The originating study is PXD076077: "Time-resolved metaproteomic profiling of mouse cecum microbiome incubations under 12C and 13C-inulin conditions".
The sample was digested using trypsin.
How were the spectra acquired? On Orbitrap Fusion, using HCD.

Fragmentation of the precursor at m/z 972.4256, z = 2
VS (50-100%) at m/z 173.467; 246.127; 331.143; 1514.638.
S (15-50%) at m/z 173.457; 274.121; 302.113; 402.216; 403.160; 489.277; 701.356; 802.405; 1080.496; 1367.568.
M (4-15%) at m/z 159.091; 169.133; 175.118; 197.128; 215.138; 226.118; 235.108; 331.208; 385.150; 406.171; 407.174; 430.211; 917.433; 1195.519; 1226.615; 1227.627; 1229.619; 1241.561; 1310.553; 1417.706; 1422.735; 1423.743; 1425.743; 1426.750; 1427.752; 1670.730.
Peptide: C[+57.0215]LGVFGDDYDTPDGTGVR (99%)
Chemical formula: C82H122N22O31S | Calculated mass: 1942.8367 Da | Intensity explained: 64% | Bond coverage: 13 of 17 | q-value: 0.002 | Observed mass: 1942.837 Da | Cleavage: one end was not made by the enzyme
Ions assigned: 175.118 [y1], 331.208 [y3], 489.277 [y5], 701.356 [y7], 802.405 [y8], 917.433 [y9], 1080.496 [y10], 1195.519 [y11], 1310.553 [y12], 1367.568 [y13], 1514.638 [y14], 1670.730 [y16], 274.121 [b2], 331.143 [b3], 430.211 [b4], 246.127 [a2], 402.216 [a4]